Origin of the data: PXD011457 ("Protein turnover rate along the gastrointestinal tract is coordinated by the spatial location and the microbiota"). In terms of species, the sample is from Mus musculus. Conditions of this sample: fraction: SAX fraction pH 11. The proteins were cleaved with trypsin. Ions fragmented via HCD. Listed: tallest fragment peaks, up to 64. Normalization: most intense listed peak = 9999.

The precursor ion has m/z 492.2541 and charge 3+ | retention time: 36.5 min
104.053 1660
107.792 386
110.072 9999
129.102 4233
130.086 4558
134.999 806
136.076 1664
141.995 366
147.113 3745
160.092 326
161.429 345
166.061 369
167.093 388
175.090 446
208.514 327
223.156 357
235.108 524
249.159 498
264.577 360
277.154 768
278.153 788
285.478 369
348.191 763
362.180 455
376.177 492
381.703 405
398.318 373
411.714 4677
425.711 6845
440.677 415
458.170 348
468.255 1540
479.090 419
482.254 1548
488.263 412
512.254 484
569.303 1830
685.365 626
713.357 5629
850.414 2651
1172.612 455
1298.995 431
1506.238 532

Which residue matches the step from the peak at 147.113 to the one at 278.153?
Observed difference: 131.040. Matching residue: methionine (M). Residue mass: 131.040.

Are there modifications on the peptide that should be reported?
No, none.

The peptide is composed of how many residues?
Number of residues: 13.

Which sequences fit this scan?
VTRPDSGHLYAMK
Confidence in the match: confident, 99%

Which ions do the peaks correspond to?
104.053 (immonium M); 110.072 (immonium H); 129.102 (y1-H2O); 130.086 (y1-NH3); 136.076 (immonium Y); 147.113 (y1); 235.108 (internal YA); 249.159 (internal LY-CO); 277.154 (internal LY); 278.153 (y2); 348.191 (internal LYA); 381.703 (y6++); 425.711 (b8++); 482.254 (b9++); 512.254 (y4); 569.303 (b5); 685.365 (a7); 713.357 (b7); 850.414 (b8)

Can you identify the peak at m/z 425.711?
The identity of the m/z 425.711 peak is b8++: the first 8 residues (VTRPDSGH), charge 2+.

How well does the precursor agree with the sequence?
The m/z should be 492.2539 in theory, so the error is +0.4 ppm.